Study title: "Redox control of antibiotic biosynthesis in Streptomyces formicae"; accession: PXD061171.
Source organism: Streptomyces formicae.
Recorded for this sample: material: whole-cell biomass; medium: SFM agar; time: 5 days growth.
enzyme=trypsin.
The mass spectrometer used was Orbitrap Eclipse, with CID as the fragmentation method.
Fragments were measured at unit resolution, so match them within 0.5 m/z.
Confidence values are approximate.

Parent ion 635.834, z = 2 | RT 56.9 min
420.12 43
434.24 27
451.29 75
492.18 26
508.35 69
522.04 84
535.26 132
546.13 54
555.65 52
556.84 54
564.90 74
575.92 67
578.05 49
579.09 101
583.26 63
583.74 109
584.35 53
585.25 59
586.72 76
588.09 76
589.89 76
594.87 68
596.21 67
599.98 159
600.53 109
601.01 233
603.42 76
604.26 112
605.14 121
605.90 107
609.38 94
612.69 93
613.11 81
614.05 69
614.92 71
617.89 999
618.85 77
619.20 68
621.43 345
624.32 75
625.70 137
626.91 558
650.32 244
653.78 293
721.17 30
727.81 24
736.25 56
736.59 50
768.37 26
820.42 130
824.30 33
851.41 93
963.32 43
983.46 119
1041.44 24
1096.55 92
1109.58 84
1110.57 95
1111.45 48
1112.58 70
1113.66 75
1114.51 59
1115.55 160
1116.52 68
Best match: (tmtpro)-DDDAVYLR
Match probability: 0.99
PTMs: a TMTpro tag on the N-terminus | Chemical formula: C49[13C]7H88N12[15N]2O19 | Theoretical neutral mass: 1269.6526 Da | Share of listed intensity explained: 26% | Bonds covered: 6 of 7 | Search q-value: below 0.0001 | Source protein: DUF397 domain-containing protein (KY5_3832, A0A291QAM1) | Taxon: Streptomyces formicae | Neutral mass: 1269.653 Da | Residues the ladder does not order: A4-V5
Interpreted peaks:
420.12 43 unknown
434.24 27 y(3)-NH3+
451.29 75 y(3)+
492.18 26 unknown
508.35 69 unknown
522.04 84 unknown
535.26 132 b(2)+
546.13 54 unknown
555.65 52 unknown
556.84 54 unknown
564.90 74 unknown
575.92 67 unknown
578.05 49 unknown
579.09 101 unknown
583.26 63 unknown
583.74 109 unknown
584.35 53 unknown
585.25 59 unknown
586.72 76 unknown
588.09 76 unknown
589.89 76 unknown
594.87 68 unknown
596.21 67 unknown
599.98 159 unknown
600.53 109 unknown
601.01 233 unknown
603.42 76 unknown
604.26 112 unknown
605.14 121 unknown
605.90 107 unknown
609.38 94 unknown
612.69 93 unknown
613.11 81 unknown
614.05 69 unknown
614.92 71 unknown
617.89 999 unknown
618.85 77 unknown
619.20 68 unknown
621.43 345 y(5)+
624.32 75 unknown
625.70 137 unknown
626.91 558 p-H2O++
650.32 244 b(3)+
653.78 293 unknown
721.17 30 unknown
727.81 24 unknown
736.25 56 unknown
736.59 50 unknown
768.37 26 unknown
820.42 130 b(5)+
824.30 33 unknown
851.41 93 y(7)+
963.32 43 unknown
983.46 119 b(6)+
1041.44 24 unknown
1096.55 92 b(7)+
1109.58 84 unknown
1110.57 95 unknown
1111.45 48 unknown
1112.58 70 unknown
1113.66 75 unknown
1114.51 59 unknown
1115.55 160 unknown
1116.52 68 unknown